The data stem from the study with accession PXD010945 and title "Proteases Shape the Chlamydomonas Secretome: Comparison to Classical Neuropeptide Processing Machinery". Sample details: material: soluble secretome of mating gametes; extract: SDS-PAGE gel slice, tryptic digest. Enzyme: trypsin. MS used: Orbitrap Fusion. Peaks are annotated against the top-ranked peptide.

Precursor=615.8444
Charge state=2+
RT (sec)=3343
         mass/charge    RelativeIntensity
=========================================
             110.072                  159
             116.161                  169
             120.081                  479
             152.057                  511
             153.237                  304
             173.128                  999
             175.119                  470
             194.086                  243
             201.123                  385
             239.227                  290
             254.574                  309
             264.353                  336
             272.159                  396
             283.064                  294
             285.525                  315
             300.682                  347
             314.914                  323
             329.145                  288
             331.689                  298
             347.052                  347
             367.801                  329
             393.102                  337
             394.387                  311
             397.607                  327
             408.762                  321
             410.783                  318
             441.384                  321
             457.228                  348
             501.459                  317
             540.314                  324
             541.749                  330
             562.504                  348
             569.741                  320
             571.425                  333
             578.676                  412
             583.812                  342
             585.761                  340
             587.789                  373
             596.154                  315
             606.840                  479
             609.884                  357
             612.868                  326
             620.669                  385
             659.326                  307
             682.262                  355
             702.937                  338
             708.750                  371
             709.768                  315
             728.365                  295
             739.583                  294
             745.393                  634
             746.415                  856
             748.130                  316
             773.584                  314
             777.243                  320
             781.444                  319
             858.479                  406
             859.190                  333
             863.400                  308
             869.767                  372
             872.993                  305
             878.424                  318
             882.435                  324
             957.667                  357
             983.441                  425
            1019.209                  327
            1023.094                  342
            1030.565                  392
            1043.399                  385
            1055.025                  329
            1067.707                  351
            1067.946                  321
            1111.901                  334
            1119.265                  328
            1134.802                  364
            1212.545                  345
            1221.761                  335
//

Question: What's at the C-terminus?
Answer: R = arginine.

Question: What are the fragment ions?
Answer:
y1 +R 175.119
y6 745.393
y7 +L 858.479
y9 +AT 1030.565
b2 +SI 201.123
b3 +A 272.159
y6-NH3 728.365
a2 173.128
p-H2O²⁺ 606.840

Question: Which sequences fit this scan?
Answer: {"SIATLQSNQLR": "99%"}

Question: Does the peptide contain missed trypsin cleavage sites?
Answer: No.

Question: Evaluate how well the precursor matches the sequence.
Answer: Expected m/z 615.8437; deviation +1.2 ppm.

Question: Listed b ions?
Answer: b2 and b3.

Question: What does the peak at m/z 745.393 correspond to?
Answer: Peak m/z 745.393 -> y6: the last 6 residues (QSNQLR), charge 1+.